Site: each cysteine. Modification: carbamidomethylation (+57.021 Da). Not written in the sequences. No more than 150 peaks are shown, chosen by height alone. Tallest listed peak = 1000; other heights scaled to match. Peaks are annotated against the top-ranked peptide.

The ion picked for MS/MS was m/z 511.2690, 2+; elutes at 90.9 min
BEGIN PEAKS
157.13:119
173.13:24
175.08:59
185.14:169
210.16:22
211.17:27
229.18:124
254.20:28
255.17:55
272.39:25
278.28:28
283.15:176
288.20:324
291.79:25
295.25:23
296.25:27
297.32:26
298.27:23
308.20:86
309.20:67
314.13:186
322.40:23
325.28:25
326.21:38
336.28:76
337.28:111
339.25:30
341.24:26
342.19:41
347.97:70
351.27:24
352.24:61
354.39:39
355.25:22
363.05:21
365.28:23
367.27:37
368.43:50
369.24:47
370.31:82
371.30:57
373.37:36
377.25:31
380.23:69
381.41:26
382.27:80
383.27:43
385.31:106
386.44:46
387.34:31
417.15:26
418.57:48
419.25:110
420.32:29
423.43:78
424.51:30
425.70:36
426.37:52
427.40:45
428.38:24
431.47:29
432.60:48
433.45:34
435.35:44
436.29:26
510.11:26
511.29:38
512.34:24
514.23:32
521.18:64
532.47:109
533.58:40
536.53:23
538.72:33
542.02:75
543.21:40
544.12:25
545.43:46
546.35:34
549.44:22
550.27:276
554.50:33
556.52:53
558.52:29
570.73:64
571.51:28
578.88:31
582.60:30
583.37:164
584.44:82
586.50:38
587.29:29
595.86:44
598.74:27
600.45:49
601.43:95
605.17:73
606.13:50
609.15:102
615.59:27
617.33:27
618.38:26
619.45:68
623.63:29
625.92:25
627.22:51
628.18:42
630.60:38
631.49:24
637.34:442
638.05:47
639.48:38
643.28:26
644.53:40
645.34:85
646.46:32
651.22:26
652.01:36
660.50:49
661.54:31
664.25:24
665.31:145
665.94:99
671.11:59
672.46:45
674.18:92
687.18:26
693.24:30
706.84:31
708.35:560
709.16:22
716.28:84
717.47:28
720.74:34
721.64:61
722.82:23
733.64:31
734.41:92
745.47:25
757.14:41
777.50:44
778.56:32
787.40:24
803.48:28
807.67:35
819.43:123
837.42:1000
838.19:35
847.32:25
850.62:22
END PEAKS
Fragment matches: y1 +R (175.08); y2 +I (288.20); y4 +FD (550.27); y5 +S (637.34); y6 +A (708.35); y7 +E (837.42); y7^2 (419.25); b2 +AI (185.14); b3 +E (314.13); b4 +A (385.31); b7 +SFD (734.41); b7-H2O (716.28); a2 or y1-H2O (157.13); y7-H2O or a8 (819.43); y6 13C (709.16); b7-H2O 13C (717.47)
Top candidate: AIEASFDIR
Probability: 99%
Mods: none
Elemental formula: C45H72N12O15
Bonds covered: 6 of 8
Protein: Carbamoyl phosphate synthase large subunit (carB, A0A1Z3NB39)
Species: Bdellovibrio bacteriovorus
Precursor neutral mass: 1020.523 Da
Residues the ladder does not order: A1-I2, F6-D7

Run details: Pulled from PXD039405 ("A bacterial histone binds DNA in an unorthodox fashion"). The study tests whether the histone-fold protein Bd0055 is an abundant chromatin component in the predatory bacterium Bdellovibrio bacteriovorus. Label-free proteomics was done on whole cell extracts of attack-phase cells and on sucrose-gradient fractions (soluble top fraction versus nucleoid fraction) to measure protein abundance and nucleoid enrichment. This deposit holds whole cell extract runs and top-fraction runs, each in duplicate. Proteins were subjected to digestion with trypsin. The technique used to fragment the peptides was CID. Low-resolution MS/MS; allow 0.5 m/z on fragment masses.